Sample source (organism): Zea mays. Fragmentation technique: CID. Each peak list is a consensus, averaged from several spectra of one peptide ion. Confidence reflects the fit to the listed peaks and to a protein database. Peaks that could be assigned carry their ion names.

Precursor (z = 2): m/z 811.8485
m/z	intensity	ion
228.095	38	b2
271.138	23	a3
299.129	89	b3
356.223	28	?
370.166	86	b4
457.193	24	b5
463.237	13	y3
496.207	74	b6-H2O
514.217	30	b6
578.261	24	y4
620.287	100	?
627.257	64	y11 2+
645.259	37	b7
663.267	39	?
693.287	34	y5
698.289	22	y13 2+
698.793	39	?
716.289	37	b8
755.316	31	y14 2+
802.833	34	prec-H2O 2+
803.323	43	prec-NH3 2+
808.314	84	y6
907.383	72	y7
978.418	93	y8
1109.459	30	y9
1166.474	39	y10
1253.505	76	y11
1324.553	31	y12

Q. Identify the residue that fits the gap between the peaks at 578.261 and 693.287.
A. Difference 115.026, in line with aspartate (D) (residue mass 115.027).

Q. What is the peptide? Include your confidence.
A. {"[Acetyl]-ANAASGMAVDDDC[Carbamidomethyl]KR": "99%"}

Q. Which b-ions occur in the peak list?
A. b2, b3, b4, b5, b6, b7 and b8.